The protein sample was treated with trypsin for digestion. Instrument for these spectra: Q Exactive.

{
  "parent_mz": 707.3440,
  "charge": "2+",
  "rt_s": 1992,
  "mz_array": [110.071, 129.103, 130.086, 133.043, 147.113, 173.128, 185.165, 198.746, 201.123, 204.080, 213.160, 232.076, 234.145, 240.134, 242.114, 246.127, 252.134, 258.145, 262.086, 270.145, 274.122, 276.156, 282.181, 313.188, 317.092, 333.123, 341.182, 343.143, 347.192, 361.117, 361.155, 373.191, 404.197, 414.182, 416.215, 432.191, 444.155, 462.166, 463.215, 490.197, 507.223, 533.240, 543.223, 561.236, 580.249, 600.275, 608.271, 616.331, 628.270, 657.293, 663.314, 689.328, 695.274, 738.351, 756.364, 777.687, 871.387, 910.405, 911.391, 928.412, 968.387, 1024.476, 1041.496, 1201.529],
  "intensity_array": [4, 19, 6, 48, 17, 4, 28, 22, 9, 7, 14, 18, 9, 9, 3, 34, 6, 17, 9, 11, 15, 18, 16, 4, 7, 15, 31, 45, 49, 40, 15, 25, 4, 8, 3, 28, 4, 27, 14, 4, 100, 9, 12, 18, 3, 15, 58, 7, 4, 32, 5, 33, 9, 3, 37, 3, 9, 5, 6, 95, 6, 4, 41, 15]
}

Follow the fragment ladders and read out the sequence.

The neutral mass calculated from the precursor m/z 707.3440 and charge 2+ is 1412.673 Da.

y series, C-terminal residue first, counted from water plus a proton (19.018):
y1 147.113: +128.095 = K
y2 234.145: +87.032 = S
y4 463.215: +229.070 = perhaps D + N (order unknown)
y5 600.275: +137.060 = H
y6 657.293: +57.018 = G
y7 756.364: +99.071 = V
y8 871.387: +115.023 = D
y9 928.412: +57.025 = G
y10 1041.496: +113.084 = L/I
y11 1201.529: +160.033 = C(+57.02)
How far from the last y ion to MH+? 212.15 = perhaps L/I + V (order unknown)

b-ion ladder, read starting at the N-terminus, from a single proton (1.007):
b2 213.160: +212.153 = perhaps L/I + V (order unknown)
b3 373.191: +160.031 = C(+57.02)

That gives [gap 212.153]C(+57.02)LGDVGH[gap 229.070]SK; these steps do not settle the rest. L is written for L/I.

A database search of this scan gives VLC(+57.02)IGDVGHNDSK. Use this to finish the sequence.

VL accounts for the 212.153 gap (calc. 212.152).
ND accounts for the 229.070 gap (calc. 229.070).
Total: 1412.672 Da calculated, 1412.673 Da from the precursor.

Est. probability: 0.99
Peak assignments: immonium H 110.071, y1-H2O 129.103, y1-NH3 130.086, immonium C(cam) 133.043, y1 147.113, a2 185.165, b2 213.160, y2 234.145, b3 373.191, y4 463.215, y5 600.275, y6 657.293, y7-H2O 738.351, y7 756.364, y8 871.387, y9-H2O 910.405, y9-NH3 911.391, y9 928.412, y10-NH3 1024.476, y10 1041.496, y11 1201.529